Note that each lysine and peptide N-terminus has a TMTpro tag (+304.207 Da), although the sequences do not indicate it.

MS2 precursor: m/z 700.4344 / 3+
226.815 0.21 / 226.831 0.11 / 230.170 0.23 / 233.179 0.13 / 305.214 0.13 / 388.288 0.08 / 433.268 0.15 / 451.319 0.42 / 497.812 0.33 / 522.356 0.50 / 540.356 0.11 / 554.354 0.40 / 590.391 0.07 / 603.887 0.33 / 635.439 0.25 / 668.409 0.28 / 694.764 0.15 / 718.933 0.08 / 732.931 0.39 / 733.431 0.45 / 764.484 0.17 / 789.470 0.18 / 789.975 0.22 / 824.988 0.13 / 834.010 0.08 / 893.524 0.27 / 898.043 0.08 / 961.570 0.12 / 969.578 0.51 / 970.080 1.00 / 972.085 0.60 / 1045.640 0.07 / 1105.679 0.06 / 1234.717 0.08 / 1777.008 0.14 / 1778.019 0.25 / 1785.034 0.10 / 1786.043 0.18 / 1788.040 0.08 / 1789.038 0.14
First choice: QKELVEELAK (0.99)
Modified residues: only the fixed ones | Precursor mass error: -0.3 ppm | Matched intensity: 54% | Source protein: Chaperone protein DnaJ (dnaJ, Q6MGQ2) | Measured neutral mass: 2098.281 Da
Peak identities:
451.32  y1
522.36  y2
635.44  y3
764.48  y4
893.52  y5
1105.68  y7
1234.72  y8
834.01  y9^2
433.27  b1
497.81  b3^2
554.35  b4^2
603.89  b5^2
668.41  b6^2
732.93  b7^2
789.47  b8^2
824.99  b9^2
694.76  precursor-NH3^3
305.21  tag ion
733.43  b7^2 iso1
789.98  b8^2 iso1

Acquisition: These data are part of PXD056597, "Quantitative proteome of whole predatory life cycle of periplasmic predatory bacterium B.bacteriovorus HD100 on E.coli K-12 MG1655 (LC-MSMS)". Taxon: Bdellovibrio bacteriovorus HD100. Conditions of this sample: strain: HD100 and K-12 MG1655; material: cell pellet; genotype: wild type; medium: Ca/HEPES buffer. The proteins had been digested by trypsin. Data were collected on Orbitrap Fusion Lumos.